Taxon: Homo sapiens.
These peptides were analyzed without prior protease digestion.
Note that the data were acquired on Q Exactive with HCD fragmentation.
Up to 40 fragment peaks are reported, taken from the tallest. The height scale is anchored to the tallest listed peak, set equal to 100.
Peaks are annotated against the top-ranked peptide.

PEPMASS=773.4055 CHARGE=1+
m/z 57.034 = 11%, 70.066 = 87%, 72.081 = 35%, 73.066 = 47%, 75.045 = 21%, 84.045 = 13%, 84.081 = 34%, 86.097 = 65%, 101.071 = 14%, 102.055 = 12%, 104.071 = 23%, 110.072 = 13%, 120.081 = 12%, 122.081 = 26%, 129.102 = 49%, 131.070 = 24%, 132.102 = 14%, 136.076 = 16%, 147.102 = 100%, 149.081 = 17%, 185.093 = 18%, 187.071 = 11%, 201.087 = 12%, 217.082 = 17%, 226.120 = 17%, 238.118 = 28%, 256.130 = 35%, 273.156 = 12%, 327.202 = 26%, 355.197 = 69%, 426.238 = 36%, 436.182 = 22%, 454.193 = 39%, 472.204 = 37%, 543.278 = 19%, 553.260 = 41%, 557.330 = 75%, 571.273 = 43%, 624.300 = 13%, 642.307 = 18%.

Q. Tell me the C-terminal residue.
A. Leucine or isoleucine (L/I)

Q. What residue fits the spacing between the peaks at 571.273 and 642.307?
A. For a gap of 71.034, the match is alanine (A), with residue mass 71.037.

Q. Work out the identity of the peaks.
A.
70.066	immonium P
72.081	immonium V
84.045	immonium E-H2O
86.097	immonium L/I
102.055	immonium E
132.102	y_1
217.082	b_2
238.118	int. PSA-H2O
256.130	int. PSA
355.197	int. PSAV
426.238	int. PSAVA
454.193	b_5-H2O
472.204	b_5
543.278	a_6
553.260	b_6-H2O
557.330	y_6
571.273	b_6
624.300	b_7-H2O
642.307	b_7

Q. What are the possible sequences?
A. SEPSAVAL, very high, 99%

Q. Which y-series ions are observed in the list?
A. y1 and y6.

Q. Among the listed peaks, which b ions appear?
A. b2, b5, b6 and b7.

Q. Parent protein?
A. Protein SON (SON, P18583), residues 160 to 167.